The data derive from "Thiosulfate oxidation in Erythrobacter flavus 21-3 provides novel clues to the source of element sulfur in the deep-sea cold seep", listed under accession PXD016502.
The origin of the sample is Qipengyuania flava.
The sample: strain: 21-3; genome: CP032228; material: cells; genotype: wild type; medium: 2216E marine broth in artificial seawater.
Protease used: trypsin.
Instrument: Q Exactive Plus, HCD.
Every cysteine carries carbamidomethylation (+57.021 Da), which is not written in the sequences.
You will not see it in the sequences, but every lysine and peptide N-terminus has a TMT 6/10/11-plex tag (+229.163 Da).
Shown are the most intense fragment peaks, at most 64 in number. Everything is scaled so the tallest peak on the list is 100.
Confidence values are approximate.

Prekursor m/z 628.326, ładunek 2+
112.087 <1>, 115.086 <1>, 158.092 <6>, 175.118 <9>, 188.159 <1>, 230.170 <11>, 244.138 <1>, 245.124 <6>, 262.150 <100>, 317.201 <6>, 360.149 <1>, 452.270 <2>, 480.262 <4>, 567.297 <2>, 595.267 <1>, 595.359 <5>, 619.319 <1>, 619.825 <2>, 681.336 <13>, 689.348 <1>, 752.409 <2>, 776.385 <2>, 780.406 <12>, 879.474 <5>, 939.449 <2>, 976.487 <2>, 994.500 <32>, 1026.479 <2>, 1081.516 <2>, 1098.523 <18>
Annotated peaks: R-NH3 immonium 112.087, y1-NH3 158.092, y1 175.118, whole tag 230.170, y2-H2O 244.138, y2-NH3 245.124, y2 262.150, b1 317.201, y3-NH3 360.149, a2 452.270, b2 480.262, b3 567.297, precursor-H2O++ 619.319, precursor-H2O++ M+1 619.825, b4 681.336, y6 689.348, a5 752.409, y7 776.385, b5 780.406, b6 879.474, y8 939.449, b7-H2O 976.487, b7 994.500
Sequences that fit:
- SYSNVVDSR: near certain
Mods: only the fixed ones
Chemical formula: C50[13C]4H87N14[15N]O19
Share of listed intensity explained: 88%
Bonds covered: 8 of 8
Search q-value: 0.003
Neutral mass: 1254.637 Da
Peptide ends: one end was not made by the enzyme
Order taken from the database: none